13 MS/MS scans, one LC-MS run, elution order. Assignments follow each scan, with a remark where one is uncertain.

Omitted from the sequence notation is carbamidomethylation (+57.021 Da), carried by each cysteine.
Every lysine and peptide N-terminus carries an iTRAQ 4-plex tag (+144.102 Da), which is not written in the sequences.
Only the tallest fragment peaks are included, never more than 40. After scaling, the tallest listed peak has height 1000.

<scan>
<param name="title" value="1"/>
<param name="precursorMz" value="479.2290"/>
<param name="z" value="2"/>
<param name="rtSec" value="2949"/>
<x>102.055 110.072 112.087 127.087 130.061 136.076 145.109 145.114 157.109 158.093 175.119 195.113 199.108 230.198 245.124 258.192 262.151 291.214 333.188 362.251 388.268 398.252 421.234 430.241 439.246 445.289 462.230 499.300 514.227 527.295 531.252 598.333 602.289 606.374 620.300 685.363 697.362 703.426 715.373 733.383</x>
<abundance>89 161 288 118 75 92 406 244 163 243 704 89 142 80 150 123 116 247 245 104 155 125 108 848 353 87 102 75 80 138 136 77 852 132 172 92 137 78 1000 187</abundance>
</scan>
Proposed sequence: IAS(ph)EASR
Reliability: confident
Also possible: -
Calculated monoisotopic mass: 956.4450 Da | Bonds covered: 5 of 6
Ion assignments: [(175.119, "y1 +R"), (262.151, "y2 +S"), (333.188, "y3 +A"), (462.230, "y4 +E"), (258.192, "b1 +I"), (157.109, "y1-H2O"), (158.093, "y1-NH3"), (245.124, "y2-NH3"), (531.252, "y5-H3PO4"), (602.289, "y6-H3PO4"), (398.252, "b3-H3PO4"), (527.295, "b4-H3PO4"), (598.333, "b5-H3PO4"), (685.363, "b6-H3PO4"), (230.198, "a1"), (430.241, "p-H3PO4++"), (102.055, "E immonium"), (112.087, "R-NH3 immonium"), (145.109, "whole tag")]

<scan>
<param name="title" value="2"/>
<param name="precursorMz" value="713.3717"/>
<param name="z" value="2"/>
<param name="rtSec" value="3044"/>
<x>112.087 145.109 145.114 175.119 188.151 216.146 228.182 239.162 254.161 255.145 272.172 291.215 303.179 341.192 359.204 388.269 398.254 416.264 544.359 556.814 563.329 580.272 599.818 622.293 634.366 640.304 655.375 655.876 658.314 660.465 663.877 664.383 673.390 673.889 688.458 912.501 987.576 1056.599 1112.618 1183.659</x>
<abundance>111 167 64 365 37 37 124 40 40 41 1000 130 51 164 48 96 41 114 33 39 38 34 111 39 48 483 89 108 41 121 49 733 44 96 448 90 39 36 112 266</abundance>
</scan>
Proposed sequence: ASLKPSDS(ph)PR
Reliability: probable
Also possible: -
Calculated monoisotopic mass: 1424.7268 Da | Bonds covered: 7 of 9
Ion assignments: [(175.119, "y1 +R"), (272.172, "y2 +P"), (216.146, "b1 +A"), (303.179, "b2 +S"), (416.264, "b3 +L"), (688.458, "b4 +K"), (987.576, "b7 +PSD"), (254.161, "y2-H2O"), (255.145, "y2-NH3"), (341.192, "y3-H3PO4"), (640.304, "y6-H3PO4"), (912.501, "y7-H3PO4"), (1112.618, "y9-H3PO4"), (556.814, "y9-H3PO4++"), (398.254, "b3-H2O"), (1056.599, "b8-H3PO4"), (188.151, "a1"), (388.269, "a3"), (660.465, "a4"), (664.383, "p-H3PO4++"), (112.087, "R-NH3 immonium"), (145.109, "whole tag")]

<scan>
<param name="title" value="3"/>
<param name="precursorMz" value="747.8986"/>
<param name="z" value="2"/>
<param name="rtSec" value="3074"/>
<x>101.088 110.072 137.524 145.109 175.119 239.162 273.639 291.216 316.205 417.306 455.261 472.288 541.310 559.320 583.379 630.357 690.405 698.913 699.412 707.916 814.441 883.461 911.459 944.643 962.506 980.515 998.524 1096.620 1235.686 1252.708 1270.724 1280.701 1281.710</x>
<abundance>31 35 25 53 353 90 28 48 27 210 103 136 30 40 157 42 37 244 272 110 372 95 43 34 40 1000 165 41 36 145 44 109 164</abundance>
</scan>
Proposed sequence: KPS(ph)PSASPTVR
Reliability: confident
Also possible: -
Calculated monoisotopic mass: 1493.7847 Da | Bonds covered: 6 of 10
Ion assignments: [(175.119, "y1 +R"), (472.288, "y4 +PTV"), (559.320, "y5 +S"), (630.357, "y6 +A"), (814.441, "y8 +PS"), (417.306, "b1 +K"), (455.261, "y4-NH3"), (541.310, "y5-H2O"), (883.461, "y9-H3PO4"), (980.515, "y10-H3PO4"), (583.379, "b3-H3PO4"), (698.913, "p-H3PO4++"), (145.109, "whole tag"), (699.412, "p-H3PO4++ M+1")]

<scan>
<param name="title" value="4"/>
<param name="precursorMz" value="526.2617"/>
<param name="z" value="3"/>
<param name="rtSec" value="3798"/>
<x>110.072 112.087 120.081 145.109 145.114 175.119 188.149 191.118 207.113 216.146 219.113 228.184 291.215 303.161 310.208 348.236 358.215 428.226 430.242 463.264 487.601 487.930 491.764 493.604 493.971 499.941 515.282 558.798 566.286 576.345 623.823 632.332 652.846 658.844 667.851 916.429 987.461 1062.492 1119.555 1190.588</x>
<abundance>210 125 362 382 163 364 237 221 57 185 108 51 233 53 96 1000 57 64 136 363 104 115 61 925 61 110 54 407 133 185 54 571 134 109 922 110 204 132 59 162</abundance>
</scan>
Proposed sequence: AFSGS(ph)GNRLDGK
Reliability: probable
Also possible: AFS(ph)GSGNRLDGK - unlikely
Calculated monoisotopic mass: 1575.7650 Da | Bonds covered: 5 of 11
Ion assignments (best match): [(291.215, "y1 +K"), (348.236, "y2 +G"), (463.264, "y3 +D"), (576.345, "y4 +L"), (216.146, "b1 +A"), (358.215, "y5-NH3++"), (515.282, "y9-H3PO4++"), (558.798, "y10-H3PO4++"), (632.332, "y11-H3PO4++"), (566.286, "b10-H3PO4++"), (188.149, "a1"), (493.604, "p-H3PO4+++"), (112.087, "R-NH3 immonium"), (120.081, "F immonium"), (145.109, "whole tag")]

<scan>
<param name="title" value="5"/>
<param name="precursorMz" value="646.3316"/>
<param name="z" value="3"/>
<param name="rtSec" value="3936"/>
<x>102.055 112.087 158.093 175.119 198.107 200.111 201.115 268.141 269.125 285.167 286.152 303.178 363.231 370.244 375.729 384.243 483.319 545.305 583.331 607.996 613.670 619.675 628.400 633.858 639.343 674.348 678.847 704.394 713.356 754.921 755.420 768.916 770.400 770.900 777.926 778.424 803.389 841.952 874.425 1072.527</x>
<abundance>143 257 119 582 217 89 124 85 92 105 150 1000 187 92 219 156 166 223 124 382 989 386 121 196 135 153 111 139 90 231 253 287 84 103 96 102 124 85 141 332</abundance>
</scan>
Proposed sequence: RLS(ph)QRPTAEELEQR
Reliability: confident
Also possible: -
Calculated monoisotopic mass: 1935.9649 Da | Bonds covered: 8 of 13
Ion assignments: [(175.119, "y1 +R"), (303.178, "y2 +Q"), (545.305, "y4 +LE"), (674.348, "y5 +E"), (803.389, "y6 +E"), (874.425, "y7 +A"), (1072.527, "y9 +PT"), (678.847, "y11++ +QR"), (158.093, "y1-NH3"), (285.167, "y2-H2O"), (286.152, "y2-NH3"), (713.356, "y12-H3PO4++"), (483.319, "b3-H3PO4"), (384.243, "b5-H3PO4++"), (583.331, "b9-H3PO4++"), (704.394, "b11-H3PO4++"), (768.916, "b12-H3PO4++"), (613.670, "p-H3PO4+++"), (102.055, "E immonium"), (112.087, "R-NH3 immonium")]

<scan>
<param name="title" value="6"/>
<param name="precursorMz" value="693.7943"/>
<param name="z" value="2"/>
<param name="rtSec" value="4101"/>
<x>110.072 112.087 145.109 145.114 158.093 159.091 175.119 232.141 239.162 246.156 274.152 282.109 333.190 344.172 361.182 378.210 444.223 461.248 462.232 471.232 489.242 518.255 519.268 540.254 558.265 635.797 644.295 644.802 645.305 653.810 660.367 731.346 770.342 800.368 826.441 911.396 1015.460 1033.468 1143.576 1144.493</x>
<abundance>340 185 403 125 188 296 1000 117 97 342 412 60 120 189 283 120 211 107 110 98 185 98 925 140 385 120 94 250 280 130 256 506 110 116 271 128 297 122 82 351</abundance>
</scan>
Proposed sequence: ESQS(ph)PDSAWR
Reliability: confident
Also possible: -
Calculated monoisotopic mass: 1385.5735 Da | Bonds covered: 6 of 9
Ion assignments: [(175.119, "y1 +R"), (519.268, "y4 +SAW"), (731.346, "y6 +PD"), (274.152, "b1 +E"), (361.182, "b2 +S"), (489.242, "b3 +Q"), (158.093, "y1-NH3"), (344.172, "y2-NH3"), (800.368, "y7-H3PO4"), (1015.460, "y9-H3PO4"), (471.232, "b3-H2O"), (558.265, "b4-H3PO4"), (770.342, "b6-H3PO4"), (246.156, "a1"), (333.190, "a2"), (461.248, "a3"), (644.802, "p-H3PO4++"), (112.087, "R-NH3 immonium"), (159.091, "W immonium"), (145.109, "whole tag"), (645.305, "p-H3PO4++ M+1")]

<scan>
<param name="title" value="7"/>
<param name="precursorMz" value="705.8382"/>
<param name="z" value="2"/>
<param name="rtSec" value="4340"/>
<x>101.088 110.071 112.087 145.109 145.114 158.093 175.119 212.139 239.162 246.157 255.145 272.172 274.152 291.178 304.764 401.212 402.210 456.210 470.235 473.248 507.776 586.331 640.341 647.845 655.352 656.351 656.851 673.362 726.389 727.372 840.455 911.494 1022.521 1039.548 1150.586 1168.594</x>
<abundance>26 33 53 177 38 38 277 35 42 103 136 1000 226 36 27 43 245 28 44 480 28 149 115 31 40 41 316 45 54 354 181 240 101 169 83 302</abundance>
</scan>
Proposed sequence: EQAISAVS(ph)EPR
Reliability: confident
Also possible: -
Calculated monoisotopic mass: 1409.6674 Da | Bonds covered: 8 of 10
Ion assignments: [(175.119, "y1 +R"), (272.172, "y2 +P"), (401.212, "y3 +E"), (274.152, "b1 +E"), (402.210, "b2 +Q"), (473.248, "b3 +A"), (586.331, "b4 +I"), (673.362, "b5 +S"), (158.093, "y1-NH3"), (255.145, "y2-NH3"), (470.235, "y4-H3PO4"), (640.341, "y6-H3PO4"), (840.455, "y8-H3PO4"), (911.494, "y9-H3PO4"), (1039.548, "y10-H3PO4"), (655.352, "b5-H2O"), (726.389, "b6-H2O"), (727.372, "b6-NH3"), (246.157, "a1"), (656.851, "p-H3PO4++"), (112.087, "R-NH3 immonium"), (145.109, "whole tag")]

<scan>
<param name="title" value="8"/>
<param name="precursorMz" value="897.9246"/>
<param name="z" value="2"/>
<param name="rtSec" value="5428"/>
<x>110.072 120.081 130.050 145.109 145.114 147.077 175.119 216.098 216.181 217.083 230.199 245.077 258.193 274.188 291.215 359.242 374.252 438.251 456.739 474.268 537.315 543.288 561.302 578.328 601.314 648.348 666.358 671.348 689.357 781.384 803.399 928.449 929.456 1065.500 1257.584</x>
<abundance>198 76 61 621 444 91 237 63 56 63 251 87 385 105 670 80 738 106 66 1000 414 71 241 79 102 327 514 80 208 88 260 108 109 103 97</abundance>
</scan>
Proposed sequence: LTDSQNFDEYM(ox)K
Reliability: confident
Also possible: -
Calculated monoisotopic mass: 1793.8386 Da | Bonds covered: 10 of 11
Ion assignments: [(291.215, "y1 +K"), (438.251, "y2 +M(ox)"), (601.314, "y3 +Y"), (258.193, "b1 +L"), (359.242, "b2 +T"), (474.268, "b3 +D"), (561.302, "b4 +S"), (689.357, "b5 +Q"), (803.399, "b6 +N"), (1065.500, "b8 +FD"), (274.188, "y1-NH3"), (374.252, "y2-CH4SO"), (537.315, "y3-CH4SO"), (666.358, "y4-CH4SO"), (781.384, "y5-CH4SO"), (928.449, "y6-CH4SO"), (1257.584, "y9-CH4SO"), (543.288, "b4-H2O"), (671.348, "b5-H2O"), (230.199, "a1"), (216.098, "internal SQ"), (217.083, "internal TD"), (245.077, "internal DE"), (120.081, "F immonium"), (145.109, "whole tag"), (929.456, "y6-CH4SO M+1")]

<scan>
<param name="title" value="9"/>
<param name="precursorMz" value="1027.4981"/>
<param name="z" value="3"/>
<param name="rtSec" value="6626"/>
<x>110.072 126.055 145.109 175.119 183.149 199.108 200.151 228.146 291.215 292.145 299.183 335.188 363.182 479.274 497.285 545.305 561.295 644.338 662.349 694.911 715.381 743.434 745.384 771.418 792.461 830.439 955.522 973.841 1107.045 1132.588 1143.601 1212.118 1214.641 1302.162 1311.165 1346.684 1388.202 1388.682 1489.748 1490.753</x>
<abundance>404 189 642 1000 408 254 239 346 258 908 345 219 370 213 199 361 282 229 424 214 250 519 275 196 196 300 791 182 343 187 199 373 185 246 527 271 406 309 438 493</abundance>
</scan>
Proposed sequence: M(ox)APTPIPTRS(ph)PSDSSTASTPIAEQIER
Reliability: possible
Also possible: M(ox)APTPIPTRSPS(ph)DSSTASTPIAEQIER - unlikely; M(ox)APTPIPT(ph)RSPSDSSTASTPIAEQIER - unlikely; M(ox)APT(ph)PIPTRSPSDSSTASTPIAEQIER - unlikely
Ion assignments (best match): [(175.119, "y1 +R"), (545.305, "y4 +QIE"), (745.384, "y6 +AE"), (955.522, "y8 +PI"), (1143.601, "y10 +ST"), (1214.641, "y11 +A"), (1489.748, "y14 +SST"), (292.145, "b1 +M(ox)"), (363.182, "b2 +A"), (771.418, "b6"), (299.183, "b2-CH4SO"), (497.285, "b4-CH4SO"), (335.188, "a2"), (145.109, "whole tag"), (1490.753, "y14 M+1")]

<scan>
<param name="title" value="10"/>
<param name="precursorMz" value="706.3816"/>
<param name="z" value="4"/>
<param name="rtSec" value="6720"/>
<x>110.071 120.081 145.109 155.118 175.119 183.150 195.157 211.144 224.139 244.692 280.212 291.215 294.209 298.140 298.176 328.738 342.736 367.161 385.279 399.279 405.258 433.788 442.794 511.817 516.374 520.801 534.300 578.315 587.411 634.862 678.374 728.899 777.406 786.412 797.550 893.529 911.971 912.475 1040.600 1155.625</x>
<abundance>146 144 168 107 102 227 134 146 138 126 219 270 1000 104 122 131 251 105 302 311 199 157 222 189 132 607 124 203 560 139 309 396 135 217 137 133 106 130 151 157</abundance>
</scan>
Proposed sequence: KVAPLS(ph)SSLDTSLDFSKENK
Reliability: unlikely
Also possible: KVAPLSSS(ph)LDTSLDFSKENK - unlikely; KVAPLSS(ph)SLDTSLDFSKENK - unlikely; KVAPLSSSLDT(ph)SLDFSKENK - unlikely
Ion assignments (best match): [(291.215, "y1 +K"), (405.258, "y2 +N"), (534.300, "y3 +E"), (893.529, "y5 +SK"), (1040.600, "y6 +F"), (520.801, "y6++"), (1155.625, "y7 +D"), (578.315, "y7++"), (634.862, "y8++ +L"), (678.374, "y9++ +S"), (728.899, "y10++ +T"), (786.412, "y11++ +D"), (516.374, "b2 +KV"), (587.411, "b3 +A"), (294.209, "b3++"), (342.736, "b4++ +P"), (797.550, "b5 +L"), (399.279, "b5++"), (777.406, "y11-H2O++"), (433.788, "b6-H3PO4++"), (183.150, "internal PL-CO"), (211.144, "internal PL"), (120.081, "F immonium"), (145.109, "whole tag")]

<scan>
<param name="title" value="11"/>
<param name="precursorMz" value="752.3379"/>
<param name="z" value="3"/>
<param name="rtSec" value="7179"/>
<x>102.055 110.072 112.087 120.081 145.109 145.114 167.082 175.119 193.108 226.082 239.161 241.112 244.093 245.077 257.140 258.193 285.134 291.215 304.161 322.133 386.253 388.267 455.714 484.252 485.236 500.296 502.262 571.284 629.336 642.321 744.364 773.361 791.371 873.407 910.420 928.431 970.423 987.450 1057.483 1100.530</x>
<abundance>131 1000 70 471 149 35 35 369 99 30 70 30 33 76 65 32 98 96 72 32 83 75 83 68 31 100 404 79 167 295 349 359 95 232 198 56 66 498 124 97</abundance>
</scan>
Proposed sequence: LQNEDENIFHMAS(ph)PTER
Reliability: confident
Also possible: -
Calculated monoisotopic mass: 2253.9847 Da | Bonds covered: 11 of 16
Ion assignments: [(175.119, "y1 +R"), (304.161, "y2 +E"), (502.262, "y4 +PT"), (258.193, "b1 +L"), (386.253, "b2 +Q"), (500.296, "b3 +N"), (629.336, "b4 +E"), (744.364, "b5 +D"), (873.407, "b6 +E"), (987.450, "b7 +N"), (1100.530, "b8 +I"), (484.252, "y4-H2O"), (485.236, "y4-NH3"), (571.284, "y5-H3PO4"), (642.321, "y6-H3PO4"), (773.361, "y7-H3PO4"), (910.420, "y8-H3PO4"), (455.714, "y8-H3PO4++"), (1057.483, "y9-H3PO4"), (970.423, "b7-NH3"), (226.082, "internal NE-H2O"), (244.093, "internal NE"), (245.077, "internal ED"), (257.140, "internal FH-CO"), (285.134, "internal FH"), (102.055, "E immonium"), (110.072, "H immonium"), (112.087, "R-NH3 immonium"), (120.081, "F immonium"), (145.109, "whole tag")]

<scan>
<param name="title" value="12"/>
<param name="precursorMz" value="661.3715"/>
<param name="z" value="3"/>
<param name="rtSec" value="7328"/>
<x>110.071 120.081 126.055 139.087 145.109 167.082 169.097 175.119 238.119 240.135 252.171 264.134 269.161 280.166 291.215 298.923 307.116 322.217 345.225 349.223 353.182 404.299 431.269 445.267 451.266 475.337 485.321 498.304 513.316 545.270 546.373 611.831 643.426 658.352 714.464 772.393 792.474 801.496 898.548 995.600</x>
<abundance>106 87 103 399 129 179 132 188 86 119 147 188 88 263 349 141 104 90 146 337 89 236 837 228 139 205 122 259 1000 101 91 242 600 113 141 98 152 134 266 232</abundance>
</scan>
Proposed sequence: VTPAPLS(ph)PPPSAPAALK
Reliability: confident
Also possible: -
Calculated monoisotopic mass: 1981.0893 Da | Bonds covered: 11 of 16
Ion assignments: [(291.215, "y1 +K"), (404.299, "y2 +L"), (475.337, "y3 +A"), (546.373, "y4 +A"), (643.426, "y5 +P"), (322.217, "y5++"), (714.464, "y6 +A"), (801.496, "y7 +S"), (898.548, "y8 +P"), (995.600, "y9 +P"), (498.304, "y9++"), (345.225, "b2 +VT"), (513.316, "b4 +PA"), (349.223, "y6-NH3++"), (792.474, "b7-H3PO4"), (485.321, "a4"), (169.097, "internal PA"), (240.135, "internal APA"), (353.182, "internal PPSA"), (145.109, "whole tag")]

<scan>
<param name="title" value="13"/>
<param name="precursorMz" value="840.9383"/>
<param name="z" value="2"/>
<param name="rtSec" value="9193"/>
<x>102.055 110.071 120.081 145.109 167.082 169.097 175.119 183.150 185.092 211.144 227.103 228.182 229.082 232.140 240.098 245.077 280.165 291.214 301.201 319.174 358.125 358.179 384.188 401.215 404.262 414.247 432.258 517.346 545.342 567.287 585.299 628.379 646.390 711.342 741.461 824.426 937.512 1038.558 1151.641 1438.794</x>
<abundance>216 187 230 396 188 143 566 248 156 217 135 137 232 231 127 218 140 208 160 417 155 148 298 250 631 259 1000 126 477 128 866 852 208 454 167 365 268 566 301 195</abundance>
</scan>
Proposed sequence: SSLLTILGS(ph)PSPER
Reliability: confident
Also possible: -
Calculated monoisotopic mass: 1679.8617 Da | Bonds covered: 8 of 13
Ion assignments: [(175.119, "y1 +R"), (401.215, "y3 +PE"), (585.299, "y5 +PS"), (232.140, "b1 +S"), (319.174, "b2 +S"), (432.258, "b3 +L"), (545.342, "b4 +L"), (646.390, "b5 +T"), (384.188, "y3-NH3"), (567.287, "y5-H2O"), (711.342, "y7-H3PO4"), (824.426, "y8-H3PO4"), (937.512, "y9-H3PO4"), (1038.558, "y10-H3PO4"), (1151.641, "y11-H3PO4"), (414.247, "b3-H2O"), (628.379, "b5-H2O"), (741.461, "b6-H2O"), (404.262, "a3"), (517.346, "a4"), (167.082, "internal PS-H2O"), (185.092, "internal PS"), (227.103, "internal PE"), (102.055, "E immonium"), (145.109, "whole tag")]

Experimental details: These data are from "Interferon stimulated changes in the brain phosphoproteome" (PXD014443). Sampled organism(s): Mus musculus. Protein digestion was performed with trypsin. Analysis was carried out on Q Exactive.